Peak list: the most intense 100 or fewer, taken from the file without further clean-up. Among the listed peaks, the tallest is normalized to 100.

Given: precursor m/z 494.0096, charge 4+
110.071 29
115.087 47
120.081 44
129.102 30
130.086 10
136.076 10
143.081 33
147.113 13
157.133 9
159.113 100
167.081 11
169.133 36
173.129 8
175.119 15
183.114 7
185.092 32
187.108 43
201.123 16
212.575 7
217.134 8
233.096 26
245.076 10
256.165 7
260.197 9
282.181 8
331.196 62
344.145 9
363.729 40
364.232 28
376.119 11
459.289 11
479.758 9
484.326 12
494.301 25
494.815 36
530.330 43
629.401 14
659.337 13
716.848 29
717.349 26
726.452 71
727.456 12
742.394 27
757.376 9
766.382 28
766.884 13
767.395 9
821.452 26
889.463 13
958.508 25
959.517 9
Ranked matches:
- AALSVVDEMVHAQYKPSK, 0.99
Molecular formula: C87H141N23O27S
Precursor mass error: +0.3 ppm
Backbone bonds with an ion: 10 of 17
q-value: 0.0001
From protein: Pentatricopeptide repeat-containing protein-mitochondrial domain-containing protein (LOC101244583, A0A3Q7GGM5)
Measured neutral mass: 1972.009 Da
Residues whose order the peaks leave open: S4-V5, E8-V10, A12-Y14, P16-S17
Assignments:
  147.113 y1 +K
  331.196 y3 +PS
  459.289 y4 +K
  821.452 y7 +AQY
  958.508 y8 +H
  479.758 y8++
  659.337 y11++ +EMV
  716.848 y12++ +D
  766.382 y13++ +V
  143.081 b2 +AA
  256.165 b3 +L
  129.102 y1-H2O
  130.086 y1-NH3
  757.376 y13-H2O++
  115.087 a2
  344.145 int VDE
  376.119 int DEM
  110.071 immonium H
  136.076 immonium Y
  717.349 y12++ iso1
  766.884 y13++ iso1
  959.517 y8 iso1

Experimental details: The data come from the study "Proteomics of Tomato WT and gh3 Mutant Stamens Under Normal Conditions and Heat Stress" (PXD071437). The sample material stems from Solanum lycopersicum. Sample conditions: strain: Micro-Tom; material: stamens from 10 mm floral buds. Peptides were generated by digestion with trypsin. Instrument: Q Exactive.